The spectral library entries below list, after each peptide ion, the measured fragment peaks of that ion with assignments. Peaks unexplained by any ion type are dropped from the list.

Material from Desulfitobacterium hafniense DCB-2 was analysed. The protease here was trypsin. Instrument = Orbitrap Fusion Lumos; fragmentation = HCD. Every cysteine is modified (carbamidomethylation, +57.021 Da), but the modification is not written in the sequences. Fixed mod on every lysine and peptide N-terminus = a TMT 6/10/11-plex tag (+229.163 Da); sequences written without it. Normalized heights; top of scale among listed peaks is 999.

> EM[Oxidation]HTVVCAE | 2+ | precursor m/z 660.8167
    110.072;114 <imm H>
    133.044;155 <imm C(cam)>
    148.062;111 <y1>
    201.088;19 <y2-H2O>
    219.099;88 <y2>
    230.172;83 <whole tag>
    331.147;22 <int(VCA)>
    331.221;68 <a1>
    359.217;145 <b1>
    361.120;65 <y3-H2O>
    363.680;999 <b4-H2O(2+)>
    372.685;753 <b4(2+)>
    379.131;128 <y3>
    413.214;253 <b5-H2O(2+)>
    422.219;189 <b5(2+)>
    442.254;155 <b2-CH4SO>
    471.754;89 <b6(2+)>
    506.254;200 <b2>
    579.314;146 <b3-CH4SO>
    615.318;72 <a3>
    643.313;229 <b3>
    680.363;198 <b4-CH4SO>
    716.366;41 <a4>
    726.351;65 <b4-H2O>
    744.362;179 <b4>
    779.432;165 <b5-CH4SO>
    815.436;58 <a5>
    825.421;44 <b5-H2O>
    843.430;128 <b5>
    878.500;98 <b6-CH4SO>
    914.506;20 <a6>
    942.499;66 <b6>
Conf.: confident, 99%

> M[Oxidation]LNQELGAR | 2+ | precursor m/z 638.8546
    101.072;13 <imm Q>
    102.056;20 <imm E>
    112.088;13 <imm R-NH3>
    158.094;71 <y1-NH3>
    175.121;137 <y1>
    229.132;29 <y2-NH3>
    230.172;163 <whole tag>
    246.158;11 <y2>
    286.154;42 <y3-NH3>
    303.180;22 <y3>
    377.209;24 <b1>
    399.239;24 <y4-NH3>
    416.266;118 <y4>
    426.296;41 <b2-CH4SO>
    540.340;67 <b3-CH4SO>
    545.309;23 <y5>
    606.854;999 <prec-CH4SO(2+)>
    668.399;87 <b4-CH4SO>
    673.369;26 <y6>
    770.385;26 <y7-NH3>
    787.412;59 <y7>
    797.443;165 <b5-CH4SO>
    861.442;25 <b5>
    883.468;12 <y8-NH3>
    900.497;96 <y8>
    910.527;41 <b6-CH4SO>
    967.549;69 <b7-CH4SO>
Conf.: confident, 99%